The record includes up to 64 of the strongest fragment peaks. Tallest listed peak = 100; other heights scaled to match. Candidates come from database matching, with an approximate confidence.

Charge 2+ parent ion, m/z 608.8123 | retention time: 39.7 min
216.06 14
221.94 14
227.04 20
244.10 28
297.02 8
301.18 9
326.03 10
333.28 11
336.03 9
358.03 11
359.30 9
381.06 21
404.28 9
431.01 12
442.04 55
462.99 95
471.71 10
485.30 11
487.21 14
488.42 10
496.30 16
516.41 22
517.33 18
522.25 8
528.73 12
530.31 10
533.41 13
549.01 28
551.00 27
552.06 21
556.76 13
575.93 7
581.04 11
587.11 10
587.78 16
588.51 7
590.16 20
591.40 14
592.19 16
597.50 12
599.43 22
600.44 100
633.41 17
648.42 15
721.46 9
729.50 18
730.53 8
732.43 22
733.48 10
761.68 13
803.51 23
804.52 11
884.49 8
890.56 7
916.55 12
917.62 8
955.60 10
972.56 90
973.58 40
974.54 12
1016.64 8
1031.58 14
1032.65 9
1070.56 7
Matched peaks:
  803.51 y6
  732.43 y5
  516.41 y8²⁺
  633.41 y4
  496.30 y3
  1031.58 y8
  916.55 y7
  804.52 y6 iso1
  485.30 b5
  333.28 y2
  733.48 y5 iso1
  721.46 b7
  301.18 b3
  1032.65 y8 iso1
  917.62 y7 iso1
  884.49 b8
  1070.56 b9
Match: NADLAVHYWK (99%)
Chemical formula: C57H81N15O15
Monoisotopic mass: 1215.6037 Da
Error: +5.2 ppm
Bonds covered: 8 of 9
Precursor neutral mass: 1215.610 Da
Order not shown by the fragments: N1-A2

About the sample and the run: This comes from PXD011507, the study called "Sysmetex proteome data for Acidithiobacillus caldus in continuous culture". The origin of the sample is Acidithiobacillus caldus. Reference proteome of the acidophilic sulfur-oxidising bacterium Acidithiobacillus caldus grown axenically in continuous culture, part of a biomining project studying planktonic and biofilm cells of single and mixed acidophile cultures on chalcopyrite. Acetone-precipitated proteins dissolved in urea/thiourea, reduced with DTT, alkylated with iodoacetamide, digested with LysC then trypsin, desalted on STAGE tips; nano-LC with a 180 min gradient, Orbitrap MS/MS, positive mode, data-dependent acquisition. The sample: strain: DSM 8584; genome: GCF_000175575.2; setting: axenic continuous culture, 38 °C; medium: Mackintosh basal salt medium with 5 mM potassium tetrathionate, pH 2.0. Protein digestion was performed with trypsin. Setup: LTQ Orbitrap Elite, CID. Fragments were measured at unit resolution, so match them within 0.5 m/z.